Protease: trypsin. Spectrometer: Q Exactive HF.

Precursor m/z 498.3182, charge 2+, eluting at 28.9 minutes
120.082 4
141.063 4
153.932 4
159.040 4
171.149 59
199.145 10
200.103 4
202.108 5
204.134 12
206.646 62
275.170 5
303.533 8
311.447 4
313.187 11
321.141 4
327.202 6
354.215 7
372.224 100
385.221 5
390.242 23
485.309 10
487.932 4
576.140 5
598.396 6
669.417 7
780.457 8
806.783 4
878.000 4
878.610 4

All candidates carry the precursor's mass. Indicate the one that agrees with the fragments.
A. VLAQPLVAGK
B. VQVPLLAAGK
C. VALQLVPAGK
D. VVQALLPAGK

D fits best.

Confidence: near certain
Annotated peaks: [(171.15, "a2"), (199.15, "b2"), (200.10, "internal QA"), (204.13, "y2"), (275.17, "y3"), (313.19, "internal QAL"), (327.20, "b3"), (354.22, "y4-H2O"), (372.22, "y4"), (485.31, "y5"), (598.40, "y6"), (669.42, "y7"), (780.46, "y8-NH3")]